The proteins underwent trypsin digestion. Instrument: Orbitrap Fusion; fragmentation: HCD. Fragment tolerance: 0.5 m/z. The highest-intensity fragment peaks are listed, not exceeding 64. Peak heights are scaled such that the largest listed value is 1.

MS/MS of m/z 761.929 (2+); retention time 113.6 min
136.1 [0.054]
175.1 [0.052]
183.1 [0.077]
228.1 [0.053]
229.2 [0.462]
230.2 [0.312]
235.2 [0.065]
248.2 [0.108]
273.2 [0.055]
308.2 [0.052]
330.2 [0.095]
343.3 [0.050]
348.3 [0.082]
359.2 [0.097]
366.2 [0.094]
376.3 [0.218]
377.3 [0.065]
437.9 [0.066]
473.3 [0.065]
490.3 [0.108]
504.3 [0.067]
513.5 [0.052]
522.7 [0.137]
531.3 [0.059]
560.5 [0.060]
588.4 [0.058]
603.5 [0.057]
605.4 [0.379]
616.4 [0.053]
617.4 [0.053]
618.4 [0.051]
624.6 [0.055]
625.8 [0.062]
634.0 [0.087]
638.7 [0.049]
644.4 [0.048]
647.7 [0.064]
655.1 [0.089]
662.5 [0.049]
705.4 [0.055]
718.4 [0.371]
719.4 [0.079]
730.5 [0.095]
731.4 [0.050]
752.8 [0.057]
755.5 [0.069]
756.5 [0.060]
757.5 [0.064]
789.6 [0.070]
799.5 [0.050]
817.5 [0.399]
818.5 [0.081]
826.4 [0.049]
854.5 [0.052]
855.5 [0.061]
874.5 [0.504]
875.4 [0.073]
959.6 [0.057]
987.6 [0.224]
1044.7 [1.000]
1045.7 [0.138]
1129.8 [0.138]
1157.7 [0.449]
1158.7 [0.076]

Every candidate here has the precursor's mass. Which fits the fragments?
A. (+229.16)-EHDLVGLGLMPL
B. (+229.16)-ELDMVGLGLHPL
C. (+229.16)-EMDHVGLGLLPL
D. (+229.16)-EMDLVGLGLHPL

Answer: D ((+229.16)-EMDLVGLGLHPL). Totals of matched b and y ions: 5 for A, 10 for B, 6 for C and 12 for D.

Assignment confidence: 0.99
Explained peaks: b8 = 1044.7, b6 = 874.5, y2 = 229.2, b9 = 1157.7, b5 = 817.5, b3 = 605.4, b4 = 718.4, b7 = 987.6, b8 iso1 = 1045.7, a9 = 1129.8, b2 = 490.3, b1 = 359.2, y3 = 366.2, y3-H2O = 348.3, b5 iso1 = 818.5, b4 iso1 = 719.4, b9 iso1 = 1158.7, b6 iso1 = 875.4, a5 = 789.6, a7 = 959.6, b5-H2O = 799.5